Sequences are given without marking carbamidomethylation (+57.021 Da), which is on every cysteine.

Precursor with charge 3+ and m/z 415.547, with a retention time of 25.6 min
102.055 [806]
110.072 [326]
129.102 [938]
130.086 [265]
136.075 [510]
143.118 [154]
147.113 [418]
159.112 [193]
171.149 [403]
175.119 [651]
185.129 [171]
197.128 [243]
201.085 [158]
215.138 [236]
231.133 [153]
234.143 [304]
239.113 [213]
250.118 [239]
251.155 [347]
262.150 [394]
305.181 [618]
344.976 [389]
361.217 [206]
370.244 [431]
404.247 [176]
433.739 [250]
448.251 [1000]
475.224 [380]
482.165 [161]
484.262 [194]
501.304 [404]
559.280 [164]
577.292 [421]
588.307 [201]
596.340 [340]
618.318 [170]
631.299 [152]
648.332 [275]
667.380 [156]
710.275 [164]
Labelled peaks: y1 +K 147.113, y2 +S 234.143, y3 +A 305.181, y4 +V 404.247, y5 +P 501.304, y5(2+) 251.155, y8(2+) +HVE 433.739, y9(2+) +T 484.262, y1-H2O 129.102, y1-NH3 130.086, a2 250.118, imm. E 102.055, imm. H 110.072, imm. Y 136.075
Candidates:
* NYTHVEPVASK (confidence 0.99)
Mods: none; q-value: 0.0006

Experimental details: This one is from Marchantia polymorpha. enzyme=trypsin. Fragmentation by HCD; spectra measured on Q Exactive Plus.